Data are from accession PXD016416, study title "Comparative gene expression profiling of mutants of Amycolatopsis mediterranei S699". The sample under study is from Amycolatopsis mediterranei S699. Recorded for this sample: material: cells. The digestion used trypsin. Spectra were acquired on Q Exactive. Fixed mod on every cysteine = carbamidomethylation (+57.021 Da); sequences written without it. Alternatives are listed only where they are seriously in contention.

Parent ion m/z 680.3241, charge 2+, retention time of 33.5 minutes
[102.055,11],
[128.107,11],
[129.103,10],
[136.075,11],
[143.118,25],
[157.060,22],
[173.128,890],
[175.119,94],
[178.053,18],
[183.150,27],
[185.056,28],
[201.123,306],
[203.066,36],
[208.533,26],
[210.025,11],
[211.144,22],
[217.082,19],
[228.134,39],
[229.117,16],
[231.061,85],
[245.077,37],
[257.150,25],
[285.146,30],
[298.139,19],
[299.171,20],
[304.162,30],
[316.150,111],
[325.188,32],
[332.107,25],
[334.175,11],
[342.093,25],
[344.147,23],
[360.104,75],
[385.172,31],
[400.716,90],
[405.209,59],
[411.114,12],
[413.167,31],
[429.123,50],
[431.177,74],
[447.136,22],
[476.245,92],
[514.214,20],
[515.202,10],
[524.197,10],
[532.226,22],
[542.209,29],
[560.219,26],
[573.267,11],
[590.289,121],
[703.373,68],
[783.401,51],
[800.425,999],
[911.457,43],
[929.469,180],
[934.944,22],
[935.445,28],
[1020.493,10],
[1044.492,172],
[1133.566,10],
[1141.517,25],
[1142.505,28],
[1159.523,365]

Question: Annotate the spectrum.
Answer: 102.055 -> imm(E), 173.128 -> a2, 175.119 -> y1, 183.150 -> int. PL-CO, 201.123 -> b2, 203.066 -> int. DD-CO, 211.144 -> int. PL, 217.082 -> int. DE-CO, 228.134 -> int. LN, 229.117 -> int. LD, 231.061 -> int. DD, 245.077 -> int. DE, 298.139 -> b3-H2O, 299.171 -> int. LNA, 304.162 -> y2, 316.150 -> b3, 325.188 -> int. PLN, 342.093 -> int. DDE-H2O, 344.147 -> int. LDD, 360.104 -> int. DDE, 400.716 -> y7^2+, 405.209 -> y3, 413.167 -> b4-H2O, 431.177 -> b4, 476.245 -> y4, 532.226 -> a5, 542.209 -> b5-H2O, 560.219 -> b5, 573.267 -> y5-NH3, 590.289 -> y5, 703.373 -> y6, 783.401 -> y7-NH3, 800.425 -> y7, 911.457 -> y8-H2O, 929.469 -> y8, 1044.492 -> y9, 1141.517 -> y10-H2O, 1142.505 -> y10-NH3, 1159.523 -> y10

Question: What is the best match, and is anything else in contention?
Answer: SLDDEPLNATER (almost certain, 99%)

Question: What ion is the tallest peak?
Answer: For m/z 800.425, the assignment is y7: the last 7 residues (PLNATER), charge 1+.

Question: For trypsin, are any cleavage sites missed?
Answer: Missed sites: 0.